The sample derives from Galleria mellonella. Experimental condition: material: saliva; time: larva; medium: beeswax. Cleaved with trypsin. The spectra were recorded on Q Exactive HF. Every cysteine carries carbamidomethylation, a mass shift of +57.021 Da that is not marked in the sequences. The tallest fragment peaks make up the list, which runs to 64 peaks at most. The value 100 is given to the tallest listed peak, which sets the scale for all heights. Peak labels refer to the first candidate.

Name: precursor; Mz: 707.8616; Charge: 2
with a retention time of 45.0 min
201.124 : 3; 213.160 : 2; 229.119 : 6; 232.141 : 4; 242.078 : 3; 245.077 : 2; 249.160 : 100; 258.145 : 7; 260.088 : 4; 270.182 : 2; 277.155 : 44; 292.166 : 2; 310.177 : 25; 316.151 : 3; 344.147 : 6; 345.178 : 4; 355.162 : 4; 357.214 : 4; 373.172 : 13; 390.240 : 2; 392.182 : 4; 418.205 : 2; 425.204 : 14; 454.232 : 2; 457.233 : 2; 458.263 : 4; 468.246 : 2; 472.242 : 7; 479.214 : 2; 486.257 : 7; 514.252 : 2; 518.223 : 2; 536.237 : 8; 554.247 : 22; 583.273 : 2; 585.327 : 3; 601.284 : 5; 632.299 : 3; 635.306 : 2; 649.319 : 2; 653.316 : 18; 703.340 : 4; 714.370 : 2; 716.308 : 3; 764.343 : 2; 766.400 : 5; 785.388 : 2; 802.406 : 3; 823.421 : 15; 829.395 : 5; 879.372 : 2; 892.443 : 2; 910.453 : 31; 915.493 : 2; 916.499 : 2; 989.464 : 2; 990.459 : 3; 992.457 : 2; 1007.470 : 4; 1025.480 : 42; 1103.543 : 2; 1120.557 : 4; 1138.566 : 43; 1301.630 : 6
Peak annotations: 310.177 y(2), 425.204 y(3), 554.247 y(4), 653.316 y(5), 766.400 y(6), 823.421 y(7), 910.453 y(8), 1025.480 y(9), 1138.566 y(10), 1301.630 y(11), 277.155 b(2), 390.240 b(3), 649.319 b(6), 292.166 y(2)-H2O, 536.237 y(4)-H2O, 635.306 y(5)-H2O, 892.443 y(8)-H2O, 1007.470 y(9)-H2O, 1120.557 y(10)-H2O, 249.160 a(2), 201.124 int. LD-CO, 213.160 int. LV, 229.119 int. LD, 242.078 int. DSG-H2O, 245.077 int. ED, 258.145 int. SGL, 260.088 int. DSG, 270.182 int. GLV, 316.151 int. LDS, 344.147 int. VED, 357.214 int. SGLV, 373.172 int. LDSG, 392.182 int. YLD, 457.233 int. LVED, 479.214 int. YLDS
Top hit: LYLDSGLVEDYK
P(correct): 99%
Not ruled out: none
PTMs: none | Molecular formula: C65H99N13O22 | Precursor mass error: +4.2 ppm | Backbone bonds with an ion: 10 of 11 | Source protein: Digestive cysteine proteinase 2-like (LOC113517518, A0A6J1WR81)